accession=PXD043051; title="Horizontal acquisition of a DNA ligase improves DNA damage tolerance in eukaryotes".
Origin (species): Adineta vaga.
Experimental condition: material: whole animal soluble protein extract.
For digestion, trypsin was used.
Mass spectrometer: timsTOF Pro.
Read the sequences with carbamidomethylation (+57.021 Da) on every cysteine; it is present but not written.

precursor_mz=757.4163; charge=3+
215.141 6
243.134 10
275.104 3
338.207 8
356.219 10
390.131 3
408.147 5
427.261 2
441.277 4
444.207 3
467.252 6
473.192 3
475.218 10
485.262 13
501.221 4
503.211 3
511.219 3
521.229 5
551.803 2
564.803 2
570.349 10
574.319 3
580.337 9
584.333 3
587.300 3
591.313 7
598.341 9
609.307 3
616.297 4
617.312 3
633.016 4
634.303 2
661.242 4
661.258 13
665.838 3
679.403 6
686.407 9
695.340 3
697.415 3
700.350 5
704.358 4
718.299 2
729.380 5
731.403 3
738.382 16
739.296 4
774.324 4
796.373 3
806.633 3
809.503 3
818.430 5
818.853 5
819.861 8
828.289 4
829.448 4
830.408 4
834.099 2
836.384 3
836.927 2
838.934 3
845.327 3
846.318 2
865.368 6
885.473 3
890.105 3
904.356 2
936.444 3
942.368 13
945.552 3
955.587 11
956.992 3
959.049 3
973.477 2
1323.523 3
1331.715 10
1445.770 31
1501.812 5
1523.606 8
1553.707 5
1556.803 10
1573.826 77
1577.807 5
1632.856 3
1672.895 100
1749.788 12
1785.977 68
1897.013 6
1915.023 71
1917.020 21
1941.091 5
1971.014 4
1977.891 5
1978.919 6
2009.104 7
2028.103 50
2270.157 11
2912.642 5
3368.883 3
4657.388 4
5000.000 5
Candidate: ELLEIVKNNFDLRPGMIIR
Match confidence: 0.90
PTMs: none
Theoretical neutral mass: 2269.2617 Da
Mass error: -15.2 ppm
Matched intensity: 26%
Bonds covered: 9 of 18
Protein match: S-adenosylmethionine synthase (EDS130_LOCUS17905, A0A814L8D9)
Measured neutral mass: 2269.227 Da
Residues the ladder does not order: E1-L2, N9-D11, L12-R13, P14-R19
What each peak is: a(2) at 215.141, b(2) at 243.134, b(3)-18 at 338.207, b(3) at 356.219, b(4)-18 at 467.252, b(4) at 485.262, a(5) at 570.349, b(5)-18 at 580.337, b(5) at 598.341, b(6)-18 at 679.403, y(6) at 686.407, b(6) at 697.415, y(8) at 955.587, y(11) at 1331.715, y(12) at 1445.770, y(16)-18 at 1897.013, y(16) at 1915.023